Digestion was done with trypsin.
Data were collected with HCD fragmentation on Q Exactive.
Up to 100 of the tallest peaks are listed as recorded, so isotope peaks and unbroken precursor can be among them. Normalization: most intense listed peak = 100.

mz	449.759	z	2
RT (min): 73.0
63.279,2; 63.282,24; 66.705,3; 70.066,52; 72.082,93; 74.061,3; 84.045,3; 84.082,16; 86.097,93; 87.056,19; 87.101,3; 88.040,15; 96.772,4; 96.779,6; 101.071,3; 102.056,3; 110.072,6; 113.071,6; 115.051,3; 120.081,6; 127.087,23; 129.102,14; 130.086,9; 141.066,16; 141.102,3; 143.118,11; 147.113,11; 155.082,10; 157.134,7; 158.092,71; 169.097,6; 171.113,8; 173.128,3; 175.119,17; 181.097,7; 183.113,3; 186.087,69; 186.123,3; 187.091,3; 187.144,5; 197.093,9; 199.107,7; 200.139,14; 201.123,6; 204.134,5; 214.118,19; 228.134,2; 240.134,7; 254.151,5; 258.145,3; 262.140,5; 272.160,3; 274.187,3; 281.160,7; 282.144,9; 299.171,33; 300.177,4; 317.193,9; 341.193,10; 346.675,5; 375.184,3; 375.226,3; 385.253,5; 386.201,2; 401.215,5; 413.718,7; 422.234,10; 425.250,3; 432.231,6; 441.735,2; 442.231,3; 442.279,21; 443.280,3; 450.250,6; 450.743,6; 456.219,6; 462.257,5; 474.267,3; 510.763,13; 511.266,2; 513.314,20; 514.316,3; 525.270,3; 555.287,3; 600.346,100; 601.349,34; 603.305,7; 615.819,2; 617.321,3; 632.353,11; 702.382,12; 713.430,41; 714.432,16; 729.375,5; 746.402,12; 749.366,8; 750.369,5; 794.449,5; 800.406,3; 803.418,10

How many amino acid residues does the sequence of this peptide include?
Its length is 9 residues.

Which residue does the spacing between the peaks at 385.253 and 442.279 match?
Difference 57.026, in line with glycine (G) (residue mass 57.021).

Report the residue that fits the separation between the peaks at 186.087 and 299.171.
The step is 113.084; leucine or isoleucine (L/I) has residue mass 113.084 and matches it.

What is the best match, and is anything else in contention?
NAISAGPIR, confident

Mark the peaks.
600.346 = y6 | 86.097 = Imm-L/I | 158.092 = a2 | 186.087 = b2 | 70.066 = Imm-P | 713.430 = y7 | 601.349 = y6 isotope | 299.171 = b3 | 127.087 = internal GP-CO | 442.279 = y4 | 513.314 = y5 | 87.056 = a1 | 175.119 = y1 | 714.432 = y7 isotope | 155.082 = internal GP | 282.144 = b3-NH3 | 281.160 = b3-H2O | 201.123 = internal IS | 254.151 = internal AIS-H2O | 385.253 = y3 | 300.177 = b3 isotope | 187.091 = b2 isotope | 173.128 = internal IS-CO | 183.113 = internal IS-H2O | 272.160 = internal AIS | 425.250 = y4-NH3 | 443.280 = y4 isotope | 514.316 = y5 isotope | 87.101 = Imm-L/I isotope | 386.201 = b4

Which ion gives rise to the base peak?
Assignment for m/z 600.346: y6, i.e. the last 6 residues (SAGPIR), charge 1+.

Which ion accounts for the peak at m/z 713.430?
Peak m/z 713.430 -> y7: the last 7 residues (ISAGPIR), charge 1+.

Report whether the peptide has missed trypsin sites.
Missed cleavages: none.